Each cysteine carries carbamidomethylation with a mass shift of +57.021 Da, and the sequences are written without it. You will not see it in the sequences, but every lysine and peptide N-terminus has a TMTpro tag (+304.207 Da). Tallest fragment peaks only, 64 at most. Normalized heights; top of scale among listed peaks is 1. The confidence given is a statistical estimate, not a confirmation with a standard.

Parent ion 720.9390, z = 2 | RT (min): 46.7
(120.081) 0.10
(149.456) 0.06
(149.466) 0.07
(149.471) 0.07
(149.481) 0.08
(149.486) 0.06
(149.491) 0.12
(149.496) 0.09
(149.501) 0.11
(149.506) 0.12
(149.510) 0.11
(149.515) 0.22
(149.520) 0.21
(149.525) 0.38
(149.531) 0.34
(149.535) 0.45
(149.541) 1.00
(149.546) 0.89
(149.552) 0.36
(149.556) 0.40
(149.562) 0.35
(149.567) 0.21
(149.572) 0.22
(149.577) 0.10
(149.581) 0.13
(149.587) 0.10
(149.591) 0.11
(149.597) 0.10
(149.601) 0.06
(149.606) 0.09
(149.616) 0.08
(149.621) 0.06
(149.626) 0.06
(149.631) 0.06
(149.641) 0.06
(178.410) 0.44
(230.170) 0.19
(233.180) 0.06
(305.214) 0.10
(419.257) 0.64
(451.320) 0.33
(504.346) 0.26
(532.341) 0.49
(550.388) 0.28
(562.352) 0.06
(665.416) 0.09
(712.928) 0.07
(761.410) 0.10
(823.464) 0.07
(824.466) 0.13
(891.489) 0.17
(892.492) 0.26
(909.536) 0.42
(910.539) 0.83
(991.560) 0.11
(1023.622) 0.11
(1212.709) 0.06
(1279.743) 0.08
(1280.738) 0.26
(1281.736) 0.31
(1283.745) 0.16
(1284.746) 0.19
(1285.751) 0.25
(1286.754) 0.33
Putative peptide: NIPFDVK
Reliability: fairly high
Calculated mass: 1439.8633 Da; Bonds covered: 5 of 6; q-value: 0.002; Source protein: Heterogeneous nuclear ribonucleoprotein M (HNRNPM, P52272); Measured neutral mass: 1439.863 Da; Specificity: one end was not made by the enzyme; Stretches of unproven order: P3-F4
Fragment matches: 419.257 -> b1, 532.341 -> b2, 909.536 -> y5, 451.320 -> y1, 550.388 -> y2, 504.346 -> a2, 891.489 -> b5, 305.214 -> tag ion, 120.081 -> F immonium, 665.416 -> y3

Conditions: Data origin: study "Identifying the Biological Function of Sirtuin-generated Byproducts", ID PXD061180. The sample was obtained from Homo sapiens. The proteins had been digested by trypsin. Spectra were recorded on Orbitrap Fusion Lumos using HCD fragmentation.